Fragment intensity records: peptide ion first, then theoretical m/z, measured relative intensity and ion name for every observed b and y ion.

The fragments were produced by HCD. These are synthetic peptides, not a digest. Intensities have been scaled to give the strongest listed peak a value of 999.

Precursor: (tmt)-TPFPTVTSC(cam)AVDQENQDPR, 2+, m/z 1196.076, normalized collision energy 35
175.119 140 y1
272.172 999 y2
331.218 210 b1
575.339 100 b3
629.300 20 y5
773.440 40 b5
872.508 40 b6
886.401 100 y7
973.556 20 b7
1001.428 20 y8
1060.588 10 b8
1100.497 10 y9
1171.534 20 y10
1220.618 10 b9
1291.655 20 b10
1331.564 10 y11
1390.724 10 b11
1418.596 20 y12
1505.751 30 b12
1519.644 30 y13
1618.713 10 y14
1816.813 30 y16

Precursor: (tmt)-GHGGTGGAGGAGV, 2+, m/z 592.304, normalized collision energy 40
118.086 60 y1
175.108 230 y2
246.145 20 y3
287.192 50 b1
348.685 150 b6++
360.188 10 y5
377.196 999 b7++
412.714 480 b8++
424.251 140 b2
441.225 669 b9++
469.736 500 b10++
481.272 80 b3
505.254 30 b11++
533.765 10 b12++
538.294 80 b4
639.341 70 b5
696.363 70 b6
753.384 160 b7
824.421 70 b8
881.443 70 b9
938.464 90 b10
1009.501 30 b11

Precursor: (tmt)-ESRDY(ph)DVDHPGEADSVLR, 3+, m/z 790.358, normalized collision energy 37
175.119 280 y1
288.203 30 y2
301.677 30 b3++
359.190 70 b4++
387.271 20 y3
472.246 190 y9++
474.303 440 y4
480.705 20 b5++
538.218 400 b6++
540.775 70 y10++
587.753 60 b7++
589.330 50 y5
602.346 20 b3
645.266 999 b8++
647.823 20 y12++
660.367 140 y6
713.796 290 b9++
717.373 50 b4
789.410 80 y7
846.432 300 y8
855.354 30 b12++
890.872 30 b13++
943.484 759 y9
948.386 50 b14++
991.902 20 b15++
1075.429 100 b6
1080.543 250 y10
1097.978 20 b17++
1174.498 40 b7
1195.570 20 y11
1289.525 130 b8
1294.639 20 y12
1426.584 60 b9

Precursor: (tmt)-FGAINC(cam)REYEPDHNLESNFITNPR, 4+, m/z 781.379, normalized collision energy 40
175.119 90 y1
272.172 90 y2
377.239 30 b1
386.215 20 y3
434.260 30 b2
487.262 70 y4
505.297 90 b3
524.782 30 b7++
589.303 40 b8++
600.346 100 y5
606.953 110 b13+++
618.381 70 b4
644.967 160 b14+++
670.835 60 b9++
682.662 20 b15+++
721.363 150 y12++
725.676 20 b16+++
732.424 50 b5
735.356 400 b10++
747.415 100 y6
783.882 40 b11++
841.396 999 b12++
861.458 80 y7
892.455 10 b6
909.925 50 b13++
948.490 230 y8
966.947 20 b14++
1077.532 160 y9
1190.616 100 y10
1304.659 50 y11

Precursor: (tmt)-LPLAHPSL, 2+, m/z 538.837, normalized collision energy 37
110.071 519 immonium H
132.102 10 y1
219.134 180 y2
316.187 549 y3
343.254 480 b1
381.247 130 b5++
429.774 10 b6++
440.307 40 b2
453.246 20 y4
473.290 30 b7++
553.391 270 b3
624.428 999 b4
761.487 280 b5

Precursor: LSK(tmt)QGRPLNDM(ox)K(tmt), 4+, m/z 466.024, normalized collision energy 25
201.123 189 b2
262.159 122 y2++
279.694 54 b3++
319.673 257 y3++
343.724 81 b4++
370.571 27 b8+++
376.276 742 y1
376.694 27 y4++
408.586 40 b9+++
446.928 203 b10+++
450.285 770 b6++
495.940 67 b11+++
523.311 122 y2
554.324 756 y10+++
555.353 189 b8++
558.381 108 b3
559.813 67 y7++
583.334 999 y11+++
588.324 554 y8++
612.375 607 b9++
638.338 108 y3
652.353 378 y9++
669.888 607 b10++

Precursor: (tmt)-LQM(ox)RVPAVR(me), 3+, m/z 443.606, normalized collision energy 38
189.135 579 y1
228.650 210 y4++
278.184 20 y5++
288.203 60 y2
343.254 220 b1
356.235 200 y6++
359.240 120 y3
387.728 30 b4++
437.263 20 b5++
456.293 999 y4
471.313 320 b2
521.307 50 b7++
555.361 589 y5
570.842 30 b8++
618.348 20 b3

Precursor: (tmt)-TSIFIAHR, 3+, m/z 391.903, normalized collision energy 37
156.593 50 y2++
175.119 599 y1
192.111 30 y3++
248.653 10 y4++
312.178 160 y2
322.187 40 y5++
331.218 220 b1
383.215 649 y3
418.250 999 b2
496.299 360 y4
531.334 649 b3
643.367 150 y5
678.402 190 b4

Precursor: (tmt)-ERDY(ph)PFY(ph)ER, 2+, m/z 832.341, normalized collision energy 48
175.119 999 y1
304.162 190 y2
359.213 270 b1
437.189 70 b4++
485.715 60 b5++
515.314 190 b2
547.191 110 y3
559.250 20 b6++
630.341 270 b3
791.312 210 y5
873.371 30 b4

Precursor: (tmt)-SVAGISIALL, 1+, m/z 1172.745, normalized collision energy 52
317.202 999 b1
416.271 470 b2
487.308 390 b3
516.339 40 y5
544.329 390 b4
629.423 80 y6
657.413 40 b5
744.445 10 b6